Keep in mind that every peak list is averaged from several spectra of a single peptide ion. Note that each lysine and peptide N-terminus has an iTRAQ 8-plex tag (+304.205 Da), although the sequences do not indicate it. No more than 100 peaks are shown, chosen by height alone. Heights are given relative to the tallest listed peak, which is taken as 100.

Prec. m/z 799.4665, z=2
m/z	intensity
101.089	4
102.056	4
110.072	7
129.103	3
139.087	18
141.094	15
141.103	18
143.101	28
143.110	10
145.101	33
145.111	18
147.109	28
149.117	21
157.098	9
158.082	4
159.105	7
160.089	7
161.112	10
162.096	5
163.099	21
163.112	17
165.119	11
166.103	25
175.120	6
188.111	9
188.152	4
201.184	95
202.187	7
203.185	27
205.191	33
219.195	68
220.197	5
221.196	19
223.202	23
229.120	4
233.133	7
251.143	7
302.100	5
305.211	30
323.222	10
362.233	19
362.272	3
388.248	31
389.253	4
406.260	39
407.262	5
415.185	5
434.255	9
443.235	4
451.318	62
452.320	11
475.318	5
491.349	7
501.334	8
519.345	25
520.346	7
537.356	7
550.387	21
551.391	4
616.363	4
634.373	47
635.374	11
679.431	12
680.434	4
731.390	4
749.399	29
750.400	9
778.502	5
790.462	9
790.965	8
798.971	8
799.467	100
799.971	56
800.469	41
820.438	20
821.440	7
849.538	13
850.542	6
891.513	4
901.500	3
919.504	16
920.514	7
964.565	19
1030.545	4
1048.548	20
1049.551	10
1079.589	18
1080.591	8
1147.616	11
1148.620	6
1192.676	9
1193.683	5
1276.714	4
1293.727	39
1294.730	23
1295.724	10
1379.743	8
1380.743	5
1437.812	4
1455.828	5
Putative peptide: TLN[+0.9840]DAVEVK, 0.99
Mods: deamidation on N3
Elemental formula: C56[13C]14H120N16[15N]2O23
Calculated monoisotopic mass: 1596.9184 Da
Share of listed intensity explained: 48%
Backbone bonds with an ion: 8 of 8
Taxon: Escherichia coli
Order taken from the database: none
Explained peaks: y1 = 451.32, y2 = 550.39, y3 = 679.43, y4 = 778.50, y5 = 849.54, y6 = 964.57, y7 = 1079.59, y8 = 1192.68, b1 = 406.26, b2 = 519.35, b3 = 634.37, b4 = 749.40, b5 = 820.44, b6 = 919.50, b7 = 1048.55, b8 = 1147.62, b2-H2O = 501.33, b3-H2O = 616.36, b4-H2O = 731.39, b6-H2O = 901.50, b7-H2O = 1030.55, a2 = 491.35, a6 = 891.51, parent-H2O 2+ = 790.46, parent 2+ = 799.47, int. N[+0.9840]DA = 302.10, int. LN[+0.9840]DA = 415.19, imm(E) = 102.06, tag ion = 305.21, b1 M+1 = 407.26, y1 M+1 = 452.32, b2 M+1 = 520.35, y2 M+1 = 551.39, b3 M+1 = 635.37, y3 M+1 = 680.43, b4 M+1 = 750.40, parent-H2O 2+ M+1 = 790.97, parent 2+ M+1 = 799.97, parent 2+ M+2 = 800.47, b5 M+1 = 821.44, y5 M+1 = 850.54, b6 M+1 = 920.51, b7 M+1 = 1049.55, y7 M+1 = 1080.59, b8 M+1 = 1148.62, y8 M+1 = 1193.68

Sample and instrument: In terms of species, the sample is from Escherichia coli. The data were collected using HCD fragmentation.